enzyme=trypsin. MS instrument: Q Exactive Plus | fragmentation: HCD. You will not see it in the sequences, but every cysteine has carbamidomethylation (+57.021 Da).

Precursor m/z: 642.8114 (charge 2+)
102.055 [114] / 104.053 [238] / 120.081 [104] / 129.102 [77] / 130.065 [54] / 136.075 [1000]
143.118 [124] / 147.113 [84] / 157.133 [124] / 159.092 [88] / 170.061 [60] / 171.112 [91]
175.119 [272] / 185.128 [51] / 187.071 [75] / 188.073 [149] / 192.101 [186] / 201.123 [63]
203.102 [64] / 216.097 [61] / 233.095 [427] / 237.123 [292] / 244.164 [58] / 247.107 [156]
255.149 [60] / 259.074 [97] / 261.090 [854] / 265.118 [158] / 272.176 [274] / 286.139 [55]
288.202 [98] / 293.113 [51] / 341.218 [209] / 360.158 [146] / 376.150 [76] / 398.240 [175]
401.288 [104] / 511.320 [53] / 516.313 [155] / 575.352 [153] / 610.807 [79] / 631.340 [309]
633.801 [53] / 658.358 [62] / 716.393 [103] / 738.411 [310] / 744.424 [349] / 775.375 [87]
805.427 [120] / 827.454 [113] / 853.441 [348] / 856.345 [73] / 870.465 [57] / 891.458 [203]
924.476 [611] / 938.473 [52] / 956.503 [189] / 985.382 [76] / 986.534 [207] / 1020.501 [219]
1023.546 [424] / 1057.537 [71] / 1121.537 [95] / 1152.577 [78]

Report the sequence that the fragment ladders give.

The 2+ precursor ion, m/z 642.8114, has neutral mass 1283.608 Da.

y ions: C-terminus first, starting mass water plus a proton (19.018):
y1 175.119: +156.101 = R
y2 288.202: +113.083 = L/I
y3 401.288: +113.086 = L/I
y4 516.313: +115.025 = D
y5 631.340: +115.027 = D
y6 744.424: +113.084 = L/I
y7 891.458: +147.034 = M(+15.99)
y8 1020.501: +129.043 = E
From the last y ion up to MH+: 264.11 = a gap that may be T + Y (this step gives no order)

That gives (264.11 Da)EM[+15.9949]LDDLLR; these steps do not settle the rest. L stands for leucine or isoleucine, which have the same mass.

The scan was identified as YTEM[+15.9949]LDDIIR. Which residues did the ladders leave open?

Gap 264.11 -> YT (264.111)
Calculated mass 1283.607 Da; observed 1283.608 Da.

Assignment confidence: 99%
Peaks accounted for:
m/z 102.055: immonium E
m/z 104.053: immonium M
m/z 136.075: immonium Y
m/z 175.119: y1
m/z 237.123: a2
m/z 247.107: b2-H2O
m/z 265.118: b2
m/z 288.202: y2
m/z 376.150: b3-H2O
m/z 401.288: y3
m/z 516.313: y4
m/z 610.807: precursor-CH4SO 2+
m/z 631.340: y5
m/z 633.801: precursor-H2O 2+
m/z 744.424: y6
m/z 891.458: y7
m/z 956.503: y8-CH4SO
m/z 1020.501: y8